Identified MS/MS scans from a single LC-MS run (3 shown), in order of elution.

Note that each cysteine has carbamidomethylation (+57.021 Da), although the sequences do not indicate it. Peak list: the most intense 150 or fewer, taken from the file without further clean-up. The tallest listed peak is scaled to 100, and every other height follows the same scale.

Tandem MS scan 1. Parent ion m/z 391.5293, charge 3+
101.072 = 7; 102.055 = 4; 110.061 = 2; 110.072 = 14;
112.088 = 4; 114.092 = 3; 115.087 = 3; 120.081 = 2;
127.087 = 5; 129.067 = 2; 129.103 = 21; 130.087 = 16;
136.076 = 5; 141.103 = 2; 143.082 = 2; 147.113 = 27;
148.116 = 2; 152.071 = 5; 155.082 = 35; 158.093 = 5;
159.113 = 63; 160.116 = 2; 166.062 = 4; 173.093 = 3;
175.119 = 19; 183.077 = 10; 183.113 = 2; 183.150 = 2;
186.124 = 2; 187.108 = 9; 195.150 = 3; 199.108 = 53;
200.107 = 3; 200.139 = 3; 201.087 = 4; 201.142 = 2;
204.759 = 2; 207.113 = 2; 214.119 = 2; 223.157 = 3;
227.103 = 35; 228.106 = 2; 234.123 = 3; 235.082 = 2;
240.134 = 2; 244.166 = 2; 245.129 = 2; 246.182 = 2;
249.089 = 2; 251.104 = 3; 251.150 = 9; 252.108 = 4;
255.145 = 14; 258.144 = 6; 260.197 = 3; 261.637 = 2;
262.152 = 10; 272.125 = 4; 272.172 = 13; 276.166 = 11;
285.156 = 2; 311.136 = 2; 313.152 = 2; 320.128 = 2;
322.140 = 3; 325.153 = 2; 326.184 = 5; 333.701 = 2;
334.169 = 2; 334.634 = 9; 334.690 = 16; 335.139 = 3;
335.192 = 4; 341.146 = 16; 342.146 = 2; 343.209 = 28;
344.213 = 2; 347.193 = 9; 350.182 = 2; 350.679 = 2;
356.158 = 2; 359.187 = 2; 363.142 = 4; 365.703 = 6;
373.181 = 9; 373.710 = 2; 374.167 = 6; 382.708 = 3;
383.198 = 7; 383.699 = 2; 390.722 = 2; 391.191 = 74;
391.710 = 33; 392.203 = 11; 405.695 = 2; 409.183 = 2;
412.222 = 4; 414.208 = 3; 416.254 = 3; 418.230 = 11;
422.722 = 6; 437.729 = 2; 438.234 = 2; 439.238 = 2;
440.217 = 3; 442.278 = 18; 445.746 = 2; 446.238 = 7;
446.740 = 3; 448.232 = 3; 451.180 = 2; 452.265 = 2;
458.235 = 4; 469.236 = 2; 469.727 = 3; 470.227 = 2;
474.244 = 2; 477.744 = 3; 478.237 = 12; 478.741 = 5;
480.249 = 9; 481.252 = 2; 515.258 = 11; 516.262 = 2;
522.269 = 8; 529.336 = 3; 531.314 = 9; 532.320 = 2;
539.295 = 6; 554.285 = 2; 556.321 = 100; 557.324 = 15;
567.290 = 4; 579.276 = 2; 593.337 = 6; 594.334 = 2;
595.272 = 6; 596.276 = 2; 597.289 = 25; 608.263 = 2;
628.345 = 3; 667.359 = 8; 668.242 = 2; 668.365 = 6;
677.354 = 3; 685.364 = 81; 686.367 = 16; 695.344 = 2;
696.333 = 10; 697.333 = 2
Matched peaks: 147.11 (y1 +K) | 246.18 (y2 +V) | 480.25 (y4 +SM[+15.9949]) | 593.34 (y5 +I) | 365.70 (y6++ +H) | 422.72 (y7++ +N) | 522.27 (y9++ +AQ) | 201.09 (b2 +EA) | 129.10 (y1-H2O) | 130.09 (y1-NH3) | 416.25 (y4-CH4SO) | 529.34 (y5-CH4SO) | 333.70 (y6-CH4SO++) | 390.72 (y7-CH4SO++) | 414.21 (y7-NH3++) | 477.74 (y8-H2O++) | 478.24 (y8-NH3++) | 183.08 (b2-H2O) | 311.14 (b3-H2O) | 102.06 (a1) | 173.09 (a2) | 101.07 (Imm-Q) | 110.07 (Imm-H) | 148.12 (y1 M+1) | 478.74 (y8-NH3++ M+1) | 481.25 (y4 M+1)
First choice: EAQNHISM[+15.9949]VK, 0.90
Precursor error: +0.4 ppm
Intensity explained: 15%
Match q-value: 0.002
Stretches of unproven order: S7-M8

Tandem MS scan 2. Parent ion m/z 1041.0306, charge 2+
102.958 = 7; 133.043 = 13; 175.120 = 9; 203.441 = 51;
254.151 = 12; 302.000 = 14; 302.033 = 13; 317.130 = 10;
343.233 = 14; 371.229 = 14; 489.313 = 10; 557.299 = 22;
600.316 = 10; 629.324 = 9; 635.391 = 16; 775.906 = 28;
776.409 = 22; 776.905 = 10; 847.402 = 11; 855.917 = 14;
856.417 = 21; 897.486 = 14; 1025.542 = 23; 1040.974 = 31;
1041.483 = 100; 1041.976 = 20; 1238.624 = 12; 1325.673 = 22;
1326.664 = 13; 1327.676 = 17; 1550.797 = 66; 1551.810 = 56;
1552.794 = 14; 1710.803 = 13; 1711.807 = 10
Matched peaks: 175.12 (y1 +R) | 635.39 (y5) | 897.49 (y7 +FD) | 1025.54 (y8 +Q) | 1325.67 (y11 +SNV) | 1550.80 (y13 +PQ) | 775.91 (y13++) | 1710.80 (y14 +C) | 855.92 (y14++) | 371.23 (b4) | 847.40 (y14-NH3++) | 254.15 (b3-H2O) | 343.23 (a4) | 317.13 (internal-GVC) | 133.04 (Imm-C(cam)) | 776.41 (y13++ M+1) | 776.91 (y13++ M+2) | 856.42 (y14++ M+1) | 1551.81 (y13 M+1) | 1711.81 (y14 M+1)
First choice: LTGVCPQSNVQFDFLTVR, 0.90
Precursor error: +2.6 ppm
Intensity explained: 54%
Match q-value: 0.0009
Stretches of unproven order: L1-V4, P6-Q7, S8-V10, F12-D13, F14-V17

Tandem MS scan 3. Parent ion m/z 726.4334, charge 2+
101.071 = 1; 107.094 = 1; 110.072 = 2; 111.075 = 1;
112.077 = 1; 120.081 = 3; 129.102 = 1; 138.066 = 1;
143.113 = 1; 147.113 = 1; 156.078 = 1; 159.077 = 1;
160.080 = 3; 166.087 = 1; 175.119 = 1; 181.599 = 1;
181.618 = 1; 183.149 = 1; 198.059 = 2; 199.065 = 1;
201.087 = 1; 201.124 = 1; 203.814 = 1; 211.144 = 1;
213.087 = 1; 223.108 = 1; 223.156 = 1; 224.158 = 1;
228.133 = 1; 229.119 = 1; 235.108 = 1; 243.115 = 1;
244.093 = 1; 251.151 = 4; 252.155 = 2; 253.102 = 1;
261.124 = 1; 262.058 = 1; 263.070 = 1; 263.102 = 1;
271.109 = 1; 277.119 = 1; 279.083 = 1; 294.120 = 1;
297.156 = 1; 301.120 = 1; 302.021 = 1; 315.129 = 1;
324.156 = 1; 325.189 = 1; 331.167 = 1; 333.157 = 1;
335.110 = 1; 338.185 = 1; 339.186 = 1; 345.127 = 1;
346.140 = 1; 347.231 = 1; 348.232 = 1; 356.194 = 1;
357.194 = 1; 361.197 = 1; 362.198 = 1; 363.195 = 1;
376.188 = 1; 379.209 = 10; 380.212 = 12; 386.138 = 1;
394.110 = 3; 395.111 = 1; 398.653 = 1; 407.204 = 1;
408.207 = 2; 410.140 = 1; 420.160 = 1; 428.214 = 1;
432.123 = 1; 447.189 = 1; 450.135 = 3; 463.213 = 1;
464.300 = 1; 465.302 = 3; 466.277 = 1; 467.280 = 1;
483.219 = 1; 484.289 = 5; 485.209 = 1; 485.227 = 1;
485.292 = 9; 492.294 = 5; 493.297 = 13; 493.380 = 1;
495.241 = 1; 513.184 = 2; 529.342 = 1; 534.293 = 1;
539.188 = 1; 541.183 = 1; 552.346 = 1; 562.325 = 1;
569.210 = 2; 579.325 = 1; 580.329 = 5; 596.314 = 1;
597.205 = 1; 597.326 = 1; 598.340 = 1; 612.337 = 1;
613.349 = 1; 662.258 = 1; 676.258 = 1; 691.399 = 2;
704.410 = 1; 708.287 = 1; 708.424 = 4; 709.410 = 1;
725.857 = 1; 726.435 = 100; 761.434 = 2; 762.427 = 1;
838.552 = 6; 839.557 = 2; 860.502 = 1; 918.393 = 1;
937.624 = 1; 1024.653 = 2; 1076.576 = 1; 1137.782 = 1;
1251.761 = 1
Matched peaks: 175.12 (y1 +R) | 529.34 (y5) | 838.55 (y8 +PVI) | 937.62 (y9 +V) | 1024.65 (y10 +S) | 201.09 (b2 +AE) | 315.13 (b3 +N) | 428.21 (b4 +L) | 726.44 (p++) | 839.56 (y8 M+1)
First choice: AENLSVPVIGALLR, 0.90
Precursor error: +1.0 ppm
Intensity explained: 43%
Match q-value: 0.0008
Stretches of unproven order: A1-E2, P7-I9, G10-L13

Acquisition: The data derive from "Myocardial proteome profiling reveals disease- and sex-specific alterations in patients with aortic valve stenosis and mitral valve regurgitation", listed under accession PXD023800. Biological source: Homo sapiens. Conditions of this sample: run type: pooled QC; method: Q Exactive HF-X, label-free data-dependent acquisition, unfractionated. Digestion of the proteins employed trypsin. The fragments were produced by HCD.